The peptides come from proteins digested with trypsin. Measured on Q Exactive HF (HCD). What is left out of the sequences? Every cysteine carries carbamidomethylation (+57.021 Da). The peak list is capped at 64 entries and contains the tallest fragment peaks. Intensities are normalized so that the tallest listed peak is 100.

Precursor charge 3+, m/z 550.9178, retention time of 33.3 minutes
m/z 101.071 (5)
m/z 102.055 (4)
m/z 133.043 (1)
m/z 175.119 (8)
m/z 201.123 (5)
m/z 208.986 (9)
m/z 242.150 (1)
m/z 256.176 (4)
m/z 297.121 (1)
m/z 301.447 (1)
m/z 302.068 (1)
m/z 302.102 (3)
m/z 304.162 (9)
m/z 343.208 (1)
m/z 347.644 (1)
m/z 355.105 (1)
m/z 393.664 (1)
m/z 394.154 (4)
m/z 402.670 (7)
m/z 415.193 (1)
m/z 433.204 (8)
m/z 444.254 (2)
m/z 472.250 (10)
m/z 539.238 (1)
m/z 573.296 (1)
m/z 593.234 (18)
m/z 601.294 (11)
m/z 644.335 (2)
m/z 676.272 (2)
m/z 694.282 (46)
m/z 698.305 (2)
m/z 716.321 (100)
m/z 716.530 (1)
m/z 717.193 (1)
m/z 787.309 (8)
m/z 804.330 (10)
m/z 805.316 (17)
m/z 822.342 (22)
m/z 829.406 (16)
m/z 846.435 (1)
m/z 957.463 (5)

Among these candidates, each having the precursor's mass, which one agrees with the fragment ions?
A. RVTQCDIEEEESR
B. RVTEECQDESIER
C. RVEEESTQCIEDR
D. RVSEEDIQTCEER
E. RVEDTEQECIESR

The answer is D. Ion types: b and y; matched: 2 for A, 3 for B, 2 for C, 15 for D and 3 for E.

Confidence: confident
Ion assignments:
175.119	y1
304.162	y2
433.204	y3
593.234	y4
297.121	y4++
694.282	y5
347.644	y5++
822.342	y6
256.176	b2
343.208	b3
472.250	b4
601.294	b5
716.321	b6
829.406	b7
957.463	b8
415.193	y3-H2O
676.272	y5-H2O
804.330	y6-H2O
805.316	y6-NH3
402.670	y6-H2O++
698.305	b6-H2O
444.254	a4
573.296	a5
242.150	internal IQ
101.071	Imm-Q
102.055	Imm-E
133.043	Imm-C(cam)